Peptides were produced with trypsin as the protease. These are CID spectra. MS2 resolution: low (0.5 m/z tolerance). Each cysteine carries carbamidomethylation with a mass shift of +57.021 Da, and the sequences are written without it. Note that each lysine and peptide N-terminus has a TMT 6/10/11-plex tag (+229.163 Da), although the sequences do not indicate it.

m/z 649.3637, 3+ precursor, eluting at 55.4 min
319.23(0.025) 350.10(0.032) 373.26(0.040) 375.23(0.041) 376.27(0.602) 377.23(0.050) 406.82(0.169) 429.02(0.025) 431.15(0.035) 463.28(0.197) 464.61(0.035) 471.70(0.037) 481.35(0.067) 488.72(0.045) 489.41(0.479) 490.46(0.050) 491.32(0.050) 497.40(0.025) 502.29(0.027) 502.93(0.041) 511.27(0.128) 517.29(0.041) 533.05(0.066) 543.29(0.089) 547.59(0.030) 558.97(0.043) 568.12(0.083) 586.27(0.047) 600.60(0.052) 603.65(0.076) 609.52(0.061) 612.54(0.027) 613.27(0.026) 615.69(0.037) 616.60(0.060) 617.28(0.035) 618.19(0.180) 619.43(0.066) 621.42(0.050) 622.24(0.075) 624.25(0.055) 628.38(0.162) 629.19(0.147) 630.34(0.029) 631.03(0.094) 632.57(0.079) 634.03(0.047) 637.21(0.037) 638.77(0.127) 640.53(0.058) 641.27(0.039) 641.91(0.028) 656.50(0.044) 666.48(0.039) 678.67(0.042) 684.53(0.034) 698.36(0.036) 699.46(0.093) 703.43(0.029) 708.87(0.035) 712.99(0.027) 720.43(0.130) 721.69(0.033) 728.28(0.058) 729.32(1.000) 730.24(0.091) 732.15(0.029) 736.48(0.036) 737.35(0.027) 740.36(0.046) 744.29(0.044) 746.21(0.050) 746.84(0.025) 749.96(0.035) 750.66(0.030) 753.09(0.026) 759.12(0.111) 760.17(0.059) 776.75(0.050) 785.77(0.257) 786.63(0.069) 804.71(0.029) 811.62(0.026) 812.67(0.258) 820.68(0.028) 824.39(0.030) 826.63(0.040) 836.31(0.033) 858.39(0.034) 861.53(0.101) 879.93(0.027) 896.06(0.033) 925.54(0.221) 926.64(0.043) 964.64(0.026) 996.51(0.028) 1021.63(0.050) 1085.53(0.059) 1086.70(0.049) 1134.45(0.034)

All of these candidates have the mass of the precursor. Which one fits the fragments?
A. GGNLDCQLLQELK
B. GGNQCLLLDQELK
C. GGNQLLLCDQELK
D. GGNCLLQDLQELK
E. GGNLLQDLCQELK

Candidate C. For the b and y ions, the match counts are 6 for A, 10 for B, 17 for C, 5 for D and 9 for E.

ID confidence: 0.99
Fragment assignments: [(376.27, "y1"), (489.41, "y2"), (861.53, "y5"), (1021.63, "y6"), (511.27, "y6++"), (568.12, "y7++"), (586.27, "b4"), (699.46, "b5"), (406.82, "b6++"), (925.54, "b7"), (463.28, "b7++"), (543.29, "b8++"), (729.32, "b11++"), (785.77, "b12++"), (720.43, "b11-H2O++"), (377.23, "y1 13C"), (490.46, "y2 13C"), (926.64, "b7 13C")]